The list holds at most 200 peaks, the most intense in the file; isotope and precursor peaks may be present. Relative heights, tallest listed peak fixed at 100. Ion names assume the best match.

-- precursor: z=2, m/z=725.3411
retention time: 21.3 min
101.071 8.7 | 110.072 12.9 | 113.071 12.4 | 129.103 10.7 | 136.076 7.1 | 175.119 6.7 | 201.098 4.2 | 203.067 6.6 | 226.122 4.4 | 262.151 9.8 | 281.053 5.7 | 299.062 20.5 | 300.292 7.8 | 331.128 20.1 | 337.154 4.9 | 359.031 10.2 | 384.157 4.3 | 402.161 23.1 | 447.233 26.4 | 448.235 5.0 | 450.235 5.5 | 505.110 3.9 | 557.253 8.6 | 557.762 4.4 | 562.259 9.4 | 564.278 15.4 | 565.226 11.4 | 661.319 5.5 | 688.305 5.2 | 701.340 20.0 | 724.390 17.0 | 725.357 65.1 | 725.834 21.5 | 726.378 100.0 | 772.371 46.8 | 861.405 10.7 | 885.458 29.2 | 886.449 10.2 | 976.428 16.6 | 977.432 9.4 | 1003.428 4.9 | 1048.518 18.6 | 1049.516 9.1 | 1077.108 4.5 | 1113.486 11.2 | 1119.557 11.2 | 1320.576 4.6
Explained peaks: 175.119 -> y1; 262.151 -> y2; 450.235 -> y4; 564.278 -> y5; 701.340 -> y6; 772.371 -> y7; 885.458 -> y8; 1048.518 -> y9; 1119.557 -> y10; 203.067 -> b2; 331.128 -> b3; 402.161 -> b4; 565.226 -> b5; 384.157 -> b4-H2O; 101.071 -> immonium Q; 110.072 -> immonium H; 136.076 -> immonium Y; 1049.516 -> y9 M+1
Candidate: SDQAYIAHNTSSR
Probability correct: 0.99
Runners-up: none found
Formula: C59H92N20O23 | Error: +2.2 ppm | Bond coverage: 10 of 12 | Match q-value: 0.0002 | Taxon: Plasmodium falciparum | Order not shown by the fragments: S1-D2, T10-S11

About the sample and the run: Derived from Plasmodium falciparum 3D7. Sample details: strain: 3D7. Cleavage enzyme: trypsin. Data were collected with HCD fragmentation on Q Exactive HF-X.